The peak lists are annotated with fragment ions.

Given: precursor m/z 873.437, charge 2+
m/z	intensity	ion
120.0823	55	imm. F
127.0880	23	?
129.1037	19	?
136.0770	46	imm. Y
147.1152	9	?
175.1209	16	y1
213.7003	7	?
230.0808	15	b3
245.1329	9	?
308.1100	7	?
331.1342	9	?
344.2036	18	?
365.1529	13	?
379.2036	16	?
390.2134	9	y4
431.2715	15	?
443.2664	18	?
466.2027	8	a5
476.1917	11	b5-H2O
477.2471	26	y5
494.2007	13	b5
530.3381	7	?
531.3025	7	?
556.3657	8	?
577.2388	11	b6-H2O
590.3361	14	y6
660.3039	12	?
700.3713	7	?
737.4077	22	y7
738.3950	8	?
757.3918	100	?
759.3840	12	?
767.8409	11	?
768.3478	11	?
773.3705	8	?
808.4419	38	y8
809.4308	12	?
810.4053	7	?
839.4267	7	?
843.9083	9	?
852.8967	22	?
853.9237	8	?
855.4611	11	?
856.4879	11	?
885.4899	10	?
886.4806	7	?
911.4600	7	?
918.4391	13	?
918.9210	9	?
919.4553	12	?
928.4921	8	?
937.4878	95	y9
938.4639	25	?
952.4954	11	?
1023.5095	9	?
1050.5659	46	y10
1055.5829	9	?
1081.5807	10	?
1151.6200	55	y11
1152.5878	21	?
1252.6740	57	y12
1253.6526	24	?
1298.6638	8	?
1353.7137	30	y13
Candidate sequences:
- GGDYTTTIEAFISASGR (confidence 99%)
Formula: C75H116N20O28
Cleavages seen: 12 of 16
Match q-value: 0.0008
Organism: Homo sapiens
Precursor neutral mass: 1744.859 Da
Peptide ends: one end was not made by the enzyme
Residues whose order the peaks leave open: G1-D3, A14-G16

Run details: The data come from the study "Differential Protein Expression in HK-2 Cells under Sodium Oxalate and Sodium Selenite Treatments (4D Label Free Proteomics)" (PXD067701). The sample material stems from Homo sapiens. Sample details: strain: HK-2; material: cells; treatment: sodium oxalate. The enzyme used for digestion was trypsin. MS/MS on Q Exactive, fragmentation by HCD.